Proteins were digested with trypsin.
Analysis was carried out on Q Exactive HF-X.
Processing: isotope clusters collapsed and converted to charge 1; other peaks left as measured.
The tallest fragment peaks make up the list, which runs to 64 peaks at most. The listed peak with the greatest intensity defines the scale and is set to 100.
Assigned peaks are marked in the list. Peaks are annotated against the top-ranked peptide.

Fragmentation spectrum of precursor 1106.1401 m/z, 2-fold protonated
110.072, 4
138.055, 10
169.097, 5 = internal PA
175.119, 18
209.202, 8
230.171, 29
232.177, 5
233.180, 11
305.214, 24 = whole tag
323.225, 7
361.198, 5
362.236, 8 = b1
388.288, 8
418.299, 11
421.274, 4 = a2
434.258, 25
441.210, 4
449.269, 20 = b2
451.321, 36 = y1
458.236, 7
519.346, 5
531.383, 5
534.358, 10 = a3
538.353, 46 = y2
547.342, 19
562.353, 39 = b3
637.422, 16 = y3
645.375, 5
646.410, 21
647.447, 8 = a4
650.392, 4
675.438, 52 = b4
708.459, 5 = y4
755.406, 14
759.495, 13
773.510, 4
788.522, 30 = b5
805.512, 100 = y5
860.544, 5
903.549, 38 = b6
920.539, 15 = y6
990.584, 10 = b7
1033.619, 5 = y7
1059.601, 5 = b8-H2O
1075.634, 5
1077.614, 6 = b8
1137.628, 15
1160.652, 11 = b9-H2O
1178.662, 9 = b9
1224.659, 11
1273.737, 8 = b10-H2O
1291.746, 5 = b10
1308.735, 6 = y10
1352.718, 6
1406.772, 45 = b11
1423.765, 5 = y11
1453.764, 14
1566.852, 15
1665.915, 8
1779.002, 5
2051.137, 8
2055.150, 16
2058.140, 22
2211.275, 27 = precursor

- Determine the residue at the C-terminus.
  Lysine (K).

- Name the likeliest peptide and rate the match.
  (tmtpro)-GSLLIDSSTIDPAVSK(tmtpro) (confidence 99%)

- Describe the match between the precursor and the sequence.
  That is an error of +0.1 ppm, since the calculated m/z is 1106.1400.

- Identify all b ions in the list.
  b1, b2, b3, b4, b5, b6, b7, b8, b9, b10 and b11.